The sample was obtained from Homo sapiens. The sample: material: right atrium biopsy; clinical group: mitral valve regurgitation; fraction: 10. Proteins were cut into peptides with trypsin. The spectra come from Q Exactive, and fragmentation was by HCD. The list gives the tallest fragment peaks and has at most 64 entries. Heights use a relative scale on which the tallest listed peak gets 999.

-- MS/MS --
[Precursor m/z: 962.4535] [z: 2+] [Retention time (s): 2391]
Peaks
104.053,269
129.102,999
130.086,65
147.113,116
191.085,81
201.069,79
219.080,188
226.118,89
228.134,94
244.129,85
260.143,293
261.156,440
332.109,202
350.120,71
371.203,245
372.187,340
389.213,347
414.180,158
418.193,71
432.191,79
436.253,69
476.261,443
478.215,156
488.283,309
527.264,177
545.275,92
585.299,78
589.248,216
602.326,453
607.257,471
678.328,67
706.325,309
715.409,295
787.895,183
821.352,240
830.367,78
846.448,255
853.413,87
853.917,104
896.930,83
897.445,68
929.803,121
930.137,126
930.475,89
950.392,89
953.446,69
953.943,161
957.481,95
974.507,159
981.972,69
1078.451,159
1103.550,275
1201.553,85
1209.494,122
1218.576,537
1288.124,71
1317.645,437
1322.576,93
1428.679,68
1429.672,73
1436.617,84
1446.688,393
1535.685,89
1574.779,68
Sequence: MSMKEVDEQMLNVQNK, probability 99%
Mods: none | Molecular formula: C78H134N22O28S3 | Theoretical neutral mass: 1922.8900 Da | Share of listed intensity explained: 85% | Cleavages seen: 15 of 15 | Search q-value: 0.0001 | Observed mass: 1922.892 Da | Order not fixed by the main ion series: none
Explained peaks: 104.053: imm M, 129.102: y1-H2O, 130.086: y1-NH3, 147.113: y1, 191.085: a2, 201.069: b2-H2O, 219.080: b2, 228.134: internal LN, 244.129: y2-NH3, 260.143: internal MK, 261.156: y2, 332.109: b3-H2O, 350.120: b3, 371.203: y3-H2O, 372.187: y3-NH3, 389.213: y3, 478.215: b4, 488.283: y4, 585.299: y5-NH3, 589.248: b5-H2O, 602.326: y5, 607.257: b5, 678.328: a6, 706.325: b6, 715.409: y6, 787.895: y13(2+), 821.352: b7, 846.448: y7, 853.413: y14(2+), 853.917: y14(2+) isotope, 896.930: y15(2+), 950.392: b8, 953.446: precursor-H2O(2+), 953.943: precursor-NH3(2+), 957.481: y8-NH3, 974.507: y8, 1078.451: b9, 1103.550: y9, 1201.553: y10-NH3, 1209.494: b10, 1218.576: y10, 1317.645: y11, 1322.576: b11, 1428.679: y12-H2O, 1429.672: y12-NH3, 1436.617: b12, 1446.688: y12, 1535.685: b13, 1574.779: y13